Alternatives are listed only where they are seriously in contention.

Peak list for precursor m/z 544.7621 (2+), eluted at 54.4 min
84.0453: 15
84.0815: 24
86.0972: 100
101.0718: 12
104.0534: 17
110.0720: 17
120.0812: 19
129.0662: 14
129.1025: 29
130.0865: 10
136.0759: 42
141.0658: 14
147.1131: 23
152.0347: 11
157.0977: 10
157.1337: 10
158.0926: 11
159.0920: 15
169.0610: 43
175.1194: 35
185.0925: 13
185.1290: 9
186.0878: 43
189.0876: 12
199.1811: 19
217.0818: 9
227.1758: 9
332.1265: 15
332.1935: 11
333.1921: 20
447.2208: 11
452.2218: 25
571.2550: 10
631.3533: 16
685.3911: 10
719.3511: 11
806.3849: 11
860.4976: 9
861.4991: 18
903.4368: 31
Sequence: GQPSWAEWK (prob. 99%)
Elemental formula: C51H69N13O14 | Monoisotopic mass: 1087.5087 Da | Mass error: +0.9 ppm | Backbone bonds with an ion: 5 of 8 | From protein: Amino acid carrier protein (Pden_0666, A1AZT4) | Order taken from the database: G1-Q2, W5-E7
Annotation: imm E-H2O = 84.0453; imm K-NH3 = 84.0815; imm Q = 101.0718; y(1)-H2O = 129.1025; y(1)-NH3 = 130.0865; y(1) = 147.1131; a(2) = 158.0926; imm W = 159.0920; b(2)-NH3 = 169.0610; b(2) = 186.0878; y(2) = 333.1921; y(7)^2 = 452.2218; int. PSWAE = 571.2550; y(5) = 719.3511; y(6) = 806.3849; y(7) = 903.4368

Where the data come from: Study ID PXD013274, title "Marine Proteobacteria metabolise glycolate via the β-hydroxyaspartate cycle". organism=Paracoccus denitrificans PD1222. Recorded for this sample: strain: PD1222; material: cells; time: mid-exponential phase; extract: SDS lysate, tryptic peptides (SP3). The peptides result from digestion with trypsin. The experiment used Q Exactive as its mass spectrometer.